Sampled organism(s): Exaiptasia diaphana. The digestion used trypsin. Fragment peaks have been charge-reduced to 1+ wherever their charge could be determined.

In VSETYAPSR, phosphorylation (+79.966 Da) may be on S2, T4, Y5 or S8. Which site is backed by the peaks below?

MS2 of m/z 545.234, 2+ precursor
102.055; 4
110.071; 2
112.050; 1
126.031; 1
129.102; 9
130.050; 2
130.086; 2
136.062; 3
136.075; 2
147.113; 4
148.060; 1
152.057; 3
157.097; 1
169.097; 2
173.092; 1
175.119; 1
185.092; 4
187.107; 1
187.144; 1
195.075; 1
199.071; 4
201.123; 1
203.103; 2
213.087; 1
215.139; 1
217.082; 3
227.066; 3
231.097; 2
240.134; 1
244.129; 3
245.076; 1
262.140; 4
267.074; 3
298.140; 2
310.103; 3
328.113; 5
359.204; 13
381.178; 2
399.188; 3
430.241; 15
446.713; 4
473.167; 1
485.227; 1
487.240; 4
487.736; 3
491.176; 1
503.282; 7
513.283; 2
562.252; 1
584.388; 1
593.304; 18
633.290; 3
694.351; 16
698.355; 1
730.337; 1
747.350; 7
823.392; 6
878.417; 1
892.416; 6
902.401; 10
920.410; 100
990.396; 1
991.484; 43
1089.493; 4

S2 fits b2 at 267.074, y6 at 694.351 and y7 at 823.392; the alternative, T4, fails to. ion(s): y5 at 593.304, y6 at 694.351 and y7 at 823.392 | fits: S2 | does not fit: Y5. y4 at 430.241, y5 at 593.304 and y6 at 694.351 can be matched with the modification on S2, but not with it on S8. Site: S2. Peptide: VS[+79.9663]ETYAPSR.

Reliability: very high
Fragment matches: y1 175.119 | y3 359.204 | y4 430.241 | y5 593.304 | y6 694.351 | y7 823.392 | y8 990.396 | b2 267.074 | y8-98 892.416 | y8-98^2+ 446.713 | b2-98 169.097 | b3-98 298.140 | b4-98 399.188 | b5-98 562.252 | b6-98 633.290 | b7-98 730.337 | imm E 102.055 | imm Y 136.075